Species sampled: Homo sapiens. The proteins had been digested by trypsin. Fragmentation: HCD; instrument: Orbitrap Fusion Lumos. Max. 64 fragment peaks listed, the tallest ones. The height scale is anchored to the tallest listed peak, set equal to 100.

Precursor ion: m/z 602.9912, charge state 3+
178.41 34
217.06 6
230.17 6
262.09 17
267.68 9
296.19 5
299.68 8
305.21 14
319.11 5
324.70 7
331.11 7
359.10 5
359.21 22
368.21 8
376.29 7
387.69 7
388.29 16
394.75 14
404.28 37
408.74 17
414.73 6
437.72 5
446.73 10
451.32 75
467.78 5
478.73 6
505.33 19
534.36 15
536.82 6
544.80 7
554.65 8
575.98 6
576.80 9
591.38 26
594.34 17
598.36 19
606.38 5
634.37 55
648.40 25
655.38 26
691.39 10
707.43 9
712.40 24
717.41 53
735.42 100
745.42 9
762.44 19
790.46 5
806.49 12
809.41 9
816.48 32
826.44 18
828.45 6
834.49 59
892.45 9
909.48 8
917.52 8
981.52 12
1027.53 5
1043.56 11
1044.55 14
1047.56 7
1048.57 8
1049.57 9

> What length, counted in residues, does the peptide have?
The peptide has 11 residues.

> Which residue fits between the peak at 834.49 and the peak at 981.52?
Spacing 147.03 -> methionine (M) with oxidation, residue mass 147.04.

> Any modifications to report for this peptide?
Yes. What should be reported: a TMTpro tag on the N-terminus, oxidation on M6, oxidation on M10 and a TMTpro tag on K11.

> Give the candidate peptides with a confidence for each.
#1 (tmtpro)-VTETVM(ox)NGGM(ox)K(tmtpro), very strong

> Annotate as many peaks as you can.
[(735.42, "b4"), (451.32, "y1"), (834.49, "b5"), (634.37, "b3"), (717.41, "b4-H2O"), (404.28, "b1"), (816.48, "b5-H2O"), (591.38, "y3-CH4SO"), (655.38, "y3"), (648.40, "y4-CH4SO"), (712.40, "y4"), (505.33, "b2"), (598.36, "y2"), (762.44, "y5-CH4SO"), (826.44, "y5"), (262.09, "internal M(ox)N"), (534.36, "y2-CH4SO"), (305.21, "tag ion"), (806.49, "a5"), (981.52, "b6"), (809.41, "y5-NH3"), (267.68, "y2-CH4SO 2+"), (707.43, "a4"), (917.52, "b6-CH4SO"), (909.48, "y6-CH4SO"), (299.68, "y2 2+"), (376.29, "a1"), (478.73, "y6-NH3 2+"), (606.38, "a3"), (319.11, "internal M(ox)NG")]

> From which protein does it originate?
Serine/threonine-protein phosphatase 6 regulatory subunit 3 (PPP6R3, Q5H9R7), residues 789 to 799.

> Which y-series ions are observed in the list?
y1, y2, y3, y4 and y5.